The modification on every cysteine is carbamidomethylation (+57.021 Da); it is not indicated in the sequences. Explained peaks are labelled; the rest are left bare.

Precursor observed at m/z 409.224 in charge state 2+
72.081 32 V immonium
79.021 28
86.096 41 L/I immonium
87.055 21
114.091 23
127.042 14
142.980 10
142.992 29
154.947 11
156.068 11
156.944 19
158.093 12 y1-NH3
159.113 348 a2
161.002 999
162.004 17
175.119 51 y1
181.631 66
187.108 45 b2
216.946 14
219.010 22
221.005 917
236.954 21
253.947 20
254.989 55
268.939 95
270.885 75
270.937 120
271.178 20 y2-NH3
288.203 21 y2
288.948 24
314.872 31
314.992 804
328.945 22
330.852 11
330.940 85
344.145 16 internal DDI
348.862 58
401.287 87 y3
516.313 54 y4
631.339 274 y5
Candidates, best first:
#1 SVDDILR (confidence 98%)
PTMs: none
Theoretical neutral mass: 816.4341 Da
Backbone bonds with an ion: 5 of 6
Protein match: Trypsin domain/PDZ domain protein (TDE_2300, Q73KB9)
Precursor neutral mass: 816.433 Da
Residues the ladder does not order: S1-V2

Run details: Digestion: trypsin. Source instrument: LTQ Orbitrap. Multiply charged fragments may be listed at their singly charged m/z, since the data were charge-deconvoluted.